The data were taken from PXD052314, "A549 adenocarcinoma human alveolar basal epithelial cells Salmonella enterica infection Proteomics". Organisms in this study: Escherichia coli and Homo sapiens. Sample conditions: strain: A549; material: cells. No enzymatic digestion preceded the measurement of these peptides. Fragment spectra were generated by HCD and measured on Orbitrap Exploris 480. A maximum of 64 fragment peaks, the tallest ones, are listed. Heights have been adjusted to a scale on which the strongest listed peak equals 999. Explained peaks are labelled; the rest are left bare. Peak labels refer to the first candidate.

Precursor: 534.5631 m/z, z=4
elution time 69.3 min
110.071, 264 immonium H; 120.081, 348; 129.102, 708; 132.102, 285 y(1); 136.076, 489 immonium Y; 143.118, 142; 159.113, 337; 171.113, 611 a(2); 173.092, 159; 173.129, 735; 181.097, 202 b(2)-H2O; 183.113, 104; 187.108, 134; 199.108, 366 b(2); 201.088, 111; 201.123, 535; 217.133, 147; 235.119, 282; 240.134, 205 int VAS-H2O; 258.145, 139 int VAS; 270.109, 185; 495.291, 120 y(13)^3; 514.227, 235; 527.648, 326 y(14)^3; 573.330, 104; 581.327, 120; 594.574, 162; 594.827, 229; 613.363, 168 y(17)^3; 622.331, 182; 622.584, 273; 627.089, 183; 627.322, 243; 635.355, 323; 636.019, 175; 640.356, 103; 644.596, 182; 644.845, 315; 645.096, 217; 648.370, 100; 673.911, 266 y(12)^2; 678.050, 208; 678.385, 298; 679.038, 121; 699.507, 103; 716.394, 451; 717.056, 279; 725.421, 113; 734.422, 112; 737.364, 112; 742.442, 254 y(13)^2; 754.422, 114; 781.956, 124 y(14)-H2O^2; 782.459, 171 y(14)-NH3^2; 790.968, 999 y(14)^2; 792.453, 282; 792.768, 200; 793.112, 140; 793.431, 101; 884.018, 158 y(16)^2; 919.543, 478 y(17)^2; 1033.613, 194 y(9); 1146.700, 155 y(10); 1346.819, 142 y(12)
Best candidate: PTVASVPHSIINGYKRVLAL
Reliability: 90%
Precursor mass error: -1.4 ppm; Share of listed intensity explained: 39%; Cleavages seen: 9 of 19; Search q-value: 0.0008; Neutral mass: 2134.223 Da; Order not fixed by the main ion series: P1-T2, S5-V6, S9-I10, N12-A19